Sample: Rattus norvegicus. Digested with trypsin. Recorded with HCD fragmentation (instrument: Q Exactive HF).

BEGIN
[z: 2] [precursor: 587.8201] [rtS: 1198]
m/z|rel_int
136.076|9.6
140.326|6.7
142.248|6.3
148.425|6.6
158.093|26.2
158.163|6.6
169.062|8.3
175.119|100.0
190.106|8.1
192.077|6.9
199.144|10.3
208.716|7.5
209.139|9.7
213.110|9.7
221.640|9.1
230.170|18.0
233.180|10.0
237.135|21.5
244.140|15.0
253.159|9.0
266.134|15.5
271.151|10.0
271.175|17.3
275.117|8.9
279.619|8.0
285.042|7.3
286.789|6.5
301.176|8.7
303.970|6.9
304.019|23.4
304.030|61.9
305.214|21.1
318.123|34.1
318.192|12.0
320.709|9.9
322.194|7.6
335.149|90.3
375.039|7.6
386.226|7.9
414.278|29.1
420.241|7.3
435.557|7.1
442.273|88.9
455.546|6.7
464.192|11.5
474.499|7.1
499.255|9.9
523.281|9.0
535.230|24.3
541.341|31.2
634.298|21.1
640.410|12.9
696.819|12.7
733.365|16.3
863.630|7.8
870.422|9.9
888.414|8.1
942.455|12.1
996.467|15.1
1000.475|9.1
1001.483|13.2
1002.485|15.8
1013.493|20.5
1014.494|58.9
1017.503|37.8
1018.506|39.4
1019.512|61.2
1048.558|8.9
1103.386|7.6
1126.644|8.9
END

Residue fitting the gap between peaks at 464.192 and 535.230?
Measured gap 71.038 versus residue mass 71.037: a match to alanine (A).

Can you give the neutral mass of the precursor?
M = (m/z − 1.00728) × 2 = 1173.626 Da.

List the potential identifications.
  [TMTpro]-HVVAEC[Carbamidomethyl]R, 0.99

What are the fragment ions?
175.119: y1
335.149: y2
442.273: b1
318.123: y2-17
541.341: b2
414.278: a1
158.093: y1-17
535.230: y4
305.214: intact tag
634.298: y5
733.365: y6
640.410: b3
464.192: y3

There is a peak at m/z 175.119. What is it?
That's y1 at m/z 175.119, in other words the last residue (R), charge 1+.

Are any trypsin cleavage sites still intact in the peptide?
No site was missed.